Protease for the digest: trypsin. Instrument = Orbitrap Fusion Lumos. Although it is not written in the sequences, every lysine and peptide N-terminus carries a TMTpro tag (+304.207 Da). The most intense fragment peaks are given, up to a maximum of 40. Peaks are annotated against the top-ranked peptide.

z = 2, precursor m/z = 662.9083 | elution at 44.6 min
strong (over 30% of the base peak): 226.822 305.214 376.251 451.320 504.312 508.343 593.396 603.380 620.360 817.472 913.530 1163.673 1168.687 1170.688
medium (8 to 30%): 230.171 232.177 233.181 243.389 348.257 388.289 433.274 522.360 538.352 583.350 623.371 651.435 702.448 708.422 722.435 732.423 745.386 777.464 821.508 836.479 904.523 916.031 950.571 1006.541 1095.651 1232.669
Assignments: y1 +K (451.32) | y2 +G (508.34) | y3 +N[Deamidated] (623.37) | y4 +V (722.44) | y5 +V (821.51) | b1 +A (376.25) | b2 +Q (504.31) | b3 +V (603.38) | b4 +V (702.45) | b5 +N[Deamidated] (817.47) | a1 (348.26) | tag ion (305.21)
Ranked matches:
1. AQVVN[Deamidated]GK (confidence 99%)
PTMs: deamidation on N5
Formula: C46[13C]14H103N11[15N]4O17
Calculated mass: 1323.8007 Da
Share of listed intensity explained: 38%
Bond coverage: 6 of 6
Protein: Hemolysin (yugS, Q6MQ43)
Organism: Bdellovibrio bacteriovorus